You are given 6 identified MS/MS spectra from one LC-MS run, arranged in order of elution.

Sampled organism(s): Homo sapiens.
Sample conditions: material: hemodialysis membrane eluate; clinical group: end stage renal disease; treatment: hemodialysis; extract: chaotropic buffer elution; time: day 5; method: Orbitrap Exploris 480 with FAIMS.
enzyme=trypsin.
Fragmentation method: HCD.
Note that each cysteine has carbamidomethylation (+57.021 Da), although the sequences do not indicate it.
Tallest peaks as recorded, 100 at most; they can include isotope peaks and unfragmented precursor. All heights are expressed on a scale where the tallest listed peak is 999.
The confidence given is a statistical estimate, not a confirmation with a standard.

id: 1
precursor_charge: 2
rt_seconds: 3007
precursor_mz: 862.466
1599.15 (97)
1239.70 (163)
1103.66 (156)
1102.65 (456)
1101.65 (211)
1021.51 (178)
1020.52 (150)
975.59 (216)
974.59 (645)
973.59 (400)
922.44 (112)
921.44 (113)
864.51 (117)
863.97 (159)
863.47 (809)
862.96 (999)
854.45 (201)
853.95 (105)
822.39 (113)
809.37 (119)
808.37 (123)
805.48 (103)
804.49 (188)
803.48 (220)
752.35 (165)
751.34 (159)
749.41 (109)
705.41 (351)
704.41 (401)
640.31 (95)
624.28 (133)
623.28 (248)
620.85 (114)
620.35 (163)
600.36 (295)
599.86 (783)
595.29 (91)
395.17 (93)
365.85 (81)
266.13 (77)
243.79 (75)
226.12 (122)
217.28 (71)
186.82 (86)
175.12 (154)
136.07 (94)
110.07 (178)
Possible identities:
1. VEAADHQGIVPAVYVR (0.90)
Modified residues: none
Taxon: Homo sapiens
Fragment assignments: [(704.41, "y6"), (973.59, "y9"), (705.41, "y6 isotope"), (623.28, "b6"), (803.48, "y7"), (1101.65, "y10"), (854.45, "prec-NH3++ isotope"), (804.49, "y7 isotope"), (110.07, "imm(H)"), (751.34, "b7"), (175.12, "y1"), (1020.52, "b10"), (624.28, "b6 isotope"), (808.37, "b8"), (809.37, "b8 isotope"), (921.44, "b9"), (922.44, "b9 isotope"), (853.95, "prec-NH3++"), (136.07, "imm(Y)"), (395.17, "int. AADH"), (595.29, "a6")]

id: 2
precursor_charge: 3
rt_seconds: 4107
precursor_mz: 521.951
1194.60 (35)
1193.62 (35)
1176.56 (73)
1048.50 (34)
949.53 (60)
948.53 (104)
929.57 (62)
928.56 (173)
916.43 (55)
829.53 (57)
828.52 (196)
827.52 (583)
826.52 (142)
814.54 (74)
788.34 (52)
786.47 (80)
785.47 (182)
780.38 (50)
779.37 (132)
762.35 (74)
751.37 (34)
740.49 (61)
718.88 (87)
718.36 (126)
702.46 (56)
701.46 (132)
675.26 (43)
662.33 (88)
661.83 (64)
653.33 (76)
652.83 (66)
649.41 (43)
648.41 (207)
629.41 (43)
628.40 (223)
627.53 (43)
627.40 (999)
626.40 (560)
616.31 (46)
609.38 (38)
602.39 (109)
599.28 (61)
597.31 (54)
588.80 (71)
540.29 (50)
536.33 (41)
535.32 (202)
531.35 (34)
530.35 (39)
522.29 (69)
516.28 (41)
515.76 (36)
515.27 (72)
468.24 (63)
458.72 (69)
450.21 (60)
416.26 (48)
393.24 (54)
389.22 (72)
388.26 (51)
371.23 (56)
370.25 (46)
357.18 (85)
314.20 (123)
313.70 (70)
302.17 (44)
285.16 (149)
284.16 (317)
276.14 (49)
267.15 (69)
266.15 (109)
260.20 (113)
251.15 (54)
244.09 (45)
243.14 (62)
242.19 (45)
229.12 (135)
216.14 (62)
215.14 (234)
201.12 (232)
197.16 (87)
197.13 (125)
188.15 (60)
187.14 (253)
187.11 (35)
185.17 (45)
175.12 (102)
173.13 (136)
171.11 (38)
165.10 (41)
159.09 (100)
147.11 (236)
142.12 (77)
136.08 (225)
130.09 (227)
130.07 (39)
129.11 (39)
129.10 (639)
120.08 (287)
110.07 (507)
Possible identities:
1. KLENMYHLFQLK (0.99)
Modified residues: none
Taxon: Homo sapiens
Fragment assignments: [(129.10, "y1-H2O"), (110.07, "imm(H)"), (120.08, "imm(F)"), (147.11, "y1"), (130.09, "y1-NH3"), (136.08, "imm(Y)"), (648.41, "y5"), (535.32, "y4"), (785.47, "y6"), (779.37, "b6"), (718.36, "y11++"), (260.20, "y2"), (948.53, "y7"), (662.33, "y10++ isotope"), (357.18, "int. LEN"), (786.47, "y6 isotope"), (653.33, "y10-NH3++"), (762.35, "b6-NH3"), (515.27, "b8++"), (389.22, "int. LFQ"), (588.80, "b9++"), (458.72, "b7++"), (652.83, "b10++"), (661.83, "y10++"), (468.24, "b4-NH3"), (243.14, "b4++"), (599.28, "b5-NH3"), (949.53, "y7 isotope"), (450.21, "b7-NH3++"), (371.23, "b3"), (916.43, "b7"), (393.24, "y6++"), (597.31, "y9++"), (388.26, "y3"), (540.29, "y8++"), (780.38, "b6 isotope"), (370.25, "y3-H2O"), (616.31, "b5"), (242.19, "b2"), (649.41, "y5 isotope"), (536.33, "y4 isotope"), (516.28, "prec-NH3+++"), (1193.62, "y9")]
Further peaks fit a co-eluting peptide: LTSLPLGALR, charge 2, m/z 520.83; its peaks: y1 175.12, b2 215.14, b3 302.17, y4 416.26, y6 626.40, y8 826.52

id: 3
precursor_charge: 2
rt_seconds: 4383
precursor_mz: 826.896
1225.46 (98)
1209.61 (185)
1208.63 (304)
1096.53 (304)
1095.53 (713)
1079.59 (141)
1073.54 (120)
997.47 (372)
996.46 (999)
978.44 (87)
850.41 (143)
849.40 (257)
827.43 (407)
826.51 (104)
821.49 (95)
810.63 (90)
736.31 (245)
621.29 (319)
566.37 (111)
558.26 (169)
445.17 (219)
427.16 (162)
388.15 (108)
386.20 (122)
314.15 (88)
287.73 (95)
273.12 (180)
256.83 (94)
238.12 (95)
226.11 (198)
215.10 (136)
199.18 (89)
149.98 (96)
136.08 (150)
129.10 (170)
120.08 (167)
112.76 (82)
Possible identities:
1. GDSGGALVFLDSETER (0.90)
Modified residues: none
Taxon: Homo sapiens
Fragment assignments: [(996.46, "y8"), (1095.53, "y9"), (997.47, "y8 isotope"), (621.29, "y5"), (1096.53, "y9 isotope"), (1208.63, "y10"), (849.40, "y7"), (736.31, "y6"), (445.17, "b6"), (273.12, "int. SGGA"), (558.26, "b7"), (120.08, "imm(F)"), (427.16, "b6-H2O"), (850.41, "y7 isotope"), (978.44, "y8-H2O")]

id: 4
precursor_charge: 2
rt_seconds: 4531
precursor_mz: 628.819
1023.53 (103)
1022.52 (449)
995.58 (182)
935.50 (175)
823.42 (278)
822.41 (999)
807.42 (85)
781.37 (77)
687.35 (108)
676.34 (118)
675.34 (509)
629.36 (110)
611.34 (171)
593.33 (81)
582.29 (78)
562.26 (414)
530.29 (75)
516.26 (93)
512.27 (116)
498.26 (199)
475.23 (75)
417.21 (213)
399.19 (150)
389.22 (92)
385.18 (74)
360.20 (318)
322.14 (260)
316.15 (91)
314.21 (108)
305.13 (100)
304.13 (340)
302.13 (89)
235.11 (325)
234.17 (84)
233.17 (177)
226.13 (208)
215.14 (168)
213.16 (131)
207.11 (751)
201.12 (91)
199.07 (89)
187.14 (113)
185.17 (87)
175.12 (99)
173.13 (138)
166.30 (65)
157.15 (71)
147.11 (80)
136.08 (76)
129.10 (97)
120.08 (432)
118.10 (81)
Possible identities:
1. SFSIFLSDGQR (0.99)
Modified residues: none
Taxon: Homo sapiens
Fragment assignments: [(822.41, "y7"), (207.11, "a2"), (675.34, "y6"), (1022.52, "y9"), (120.08, "imm(F)"), (562.26, "y5"), (304.13, "b3-H2O"), (235.11, "b2"), (360.20, "y3"), (322.14, "b3"), (417.21, "b4-H2O"), (935.50, "y8"), (173.13, "int. SI-CO"), (1023.53, "y9 isotope"), (305.13, "b3-H2O isotope"), (175.12, "y1"), (201.12, "int. SI"), (316.15, "int. LSD"), (582.29, "b5"), (475.23, "y4")]

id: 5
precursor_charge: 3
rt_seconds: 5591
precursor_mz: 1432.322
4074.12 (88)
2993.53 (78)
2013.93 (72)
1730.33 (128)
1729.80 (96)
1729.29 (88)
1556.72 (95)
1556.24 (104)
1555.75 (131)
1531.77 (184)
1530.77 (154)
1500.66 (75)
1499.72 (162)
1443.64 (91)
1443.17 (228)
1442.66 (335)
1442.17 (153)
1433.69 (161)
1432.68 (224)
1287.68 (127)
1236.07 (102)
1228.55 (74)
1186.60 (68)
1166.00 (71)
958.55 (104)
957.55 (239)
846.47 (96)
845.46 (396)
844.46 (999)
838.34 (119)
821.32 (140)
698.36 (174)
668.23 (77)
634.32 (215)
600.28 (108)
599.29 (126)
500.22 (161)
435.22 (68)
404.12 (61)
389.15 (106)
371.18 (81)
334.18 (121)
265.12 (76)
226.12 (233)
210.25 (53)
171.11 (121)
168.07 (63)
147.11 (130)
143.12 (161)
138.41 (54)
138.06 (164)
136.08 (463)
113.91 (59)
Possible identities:
1. AVYTCNEGYQLLGEINYRECDTDGWTNDIPICEVVK (0.90)
Modified residues: only the fixed ones
Taxon: Homo sapiens
Fragment assignments: [(844.46, "y7"), (136.08, "imm(Y)"), (845.46, "y7 isotope"), (1442.66, "y24++ isotope"), (957.55, "y8"), (1443.17, "y24++ 2nd isotope"), (634.32, "y5"), (1531.77, "y13 isotope"), (698.36, "int. PICEVV"), (500.22, "int. PICE"), (143.12, "a2"), (1530.77, "y13"), (1442.17, "y24++"), (821.32, "b7-NH3"), (147.11, "y1"), (1287.68, "y11"), (599.29, "int. PICEV"), (171.11, "b2"), (334.18, "b3"), (838.34, "b7"), (389.15, "int. CEV"), (958.55, "y8 isotope"), (846.47, "y7 2nd isotope"), (1729.80, "y29++ isotope"), (1729.29, "y29++"), (371.18, "int. PIC"), (265.12, "int. YT"), (1186.60, "y10"), (435.22, "b4"), (404.12, "int. CNE")]

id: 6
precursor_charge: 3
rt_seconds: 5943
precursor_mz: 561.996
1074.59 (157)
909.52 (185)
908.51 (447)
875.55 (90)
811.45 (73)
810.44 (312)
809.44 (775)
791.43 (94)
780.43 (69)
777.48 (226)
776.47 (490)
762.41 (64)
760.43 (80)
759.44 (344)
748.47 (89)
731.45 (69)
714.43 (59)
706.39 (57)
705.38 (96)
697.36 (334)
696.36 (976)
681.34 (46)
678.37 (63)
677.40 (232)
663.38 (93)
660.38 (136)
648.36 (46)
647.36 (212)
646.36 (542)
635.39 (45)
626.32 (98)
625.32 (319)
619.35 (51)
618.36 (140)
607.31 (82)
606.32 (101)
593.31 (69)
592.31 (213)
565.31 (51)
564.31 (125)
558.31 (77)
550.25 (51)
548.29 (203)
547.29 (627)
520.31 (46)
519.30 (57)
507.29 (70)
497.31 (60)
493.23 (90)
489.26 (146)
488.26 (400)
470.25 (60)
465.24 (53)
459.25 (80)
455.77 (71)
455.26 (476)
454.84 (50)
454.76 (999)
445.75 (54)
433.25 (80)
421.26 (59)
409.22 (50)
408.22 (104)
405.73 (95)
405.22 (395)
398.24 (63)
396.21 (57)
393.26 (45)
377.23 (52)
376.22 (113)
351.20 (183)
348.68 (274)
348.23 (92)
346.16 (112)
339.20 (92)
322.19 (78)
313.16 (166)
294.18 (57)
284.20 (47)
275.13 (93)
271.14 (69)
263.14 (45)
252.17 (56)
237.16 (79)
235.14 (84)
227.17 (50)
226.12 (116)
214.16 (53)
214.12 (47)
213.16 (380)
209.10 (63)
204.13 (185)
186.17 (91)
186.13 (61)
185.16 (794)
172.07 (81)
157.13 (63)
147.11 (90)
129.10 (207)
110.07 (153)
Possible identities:
1. HALSIWLSVIVFGNK (0.85)
Modified residues: none
Taxon: Homo sapiens
Fragment assignments: [(454.76, "b8++"), (547.29, "y5-NH3"), (776.47, "y7"), (455.26, "b8++ isotope"), (908.51, "b8"), (759.44, "y7-NH3"), (677.40, "y6"), (777.48, "y7 isotope"), (129.10, "y1-H2O"), (548.29, "y5-NH3 isotope"), (909.52, "b8 isotope"), (110.07, "imm(H)"), (660.38, "y6-NH3"), (564.31, "y5"), (339.20, "y6++"), (147.11, "y1"), (760.43, "b14-H2O++"), (322.19, "b3"), (209.10, "b2"), (445.75, "b8-H2O++"), (465.24, "y4"), (409.22, "b4")]